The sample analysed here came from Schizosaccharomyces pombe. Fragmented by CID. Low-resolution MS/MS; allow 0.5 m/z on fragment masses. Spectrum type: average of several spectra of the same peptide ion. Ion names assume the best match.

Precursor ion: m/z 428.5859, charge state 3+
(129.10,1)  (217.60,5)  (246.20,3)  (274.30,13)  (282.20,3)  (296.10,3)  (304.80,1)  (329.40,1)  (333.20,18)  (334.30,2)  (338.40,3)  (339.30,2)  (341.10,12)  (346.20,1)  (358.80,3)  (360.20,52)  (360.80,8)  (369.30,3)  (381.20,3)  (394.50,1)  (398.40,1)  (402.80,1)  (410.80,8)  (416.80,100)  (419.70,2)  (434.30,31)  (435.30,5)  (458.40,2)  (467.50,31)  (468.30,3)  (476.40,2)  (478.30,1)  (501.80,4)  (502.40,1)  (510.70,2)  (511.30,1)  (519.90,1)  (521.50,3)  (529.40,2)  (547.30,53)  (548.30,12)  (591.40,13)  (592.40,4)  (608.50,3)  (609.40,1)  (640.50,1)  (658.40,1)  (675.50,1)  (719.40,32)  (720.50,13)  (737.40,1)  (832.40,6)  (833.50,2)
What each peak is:
ion	m/z
y4^2+	217.60
y2	246.20
y5^2+	274.30
y3	333.20
y6^2+	338.40
b6-H2O^2+	360.20
b6^2+	369.30
b3-H2O	381.20
b7-H2O^2+	416.80
y4	434.30
y4 isotope	435.30
b8-H2O^2+	467.50
b8^2+	476.40
y9^2+	521.50
y5	547.30
y5 isotope	548.30
b5-H2O	591.40
b6-H2O	719.40
b6-H2O isotope	720.50
Suggested sequence: ELRPLQITSAR 99%
Chemical formula: C55H98N18O17
Explained intensity: 81%
Backbone bonds with an ion: 6 of 10
Protein: Small ribosomal subunit protein eS7 (rps7, Q10101)
Location: 39-49
Protein's organism: Schizosaccharomyces pombe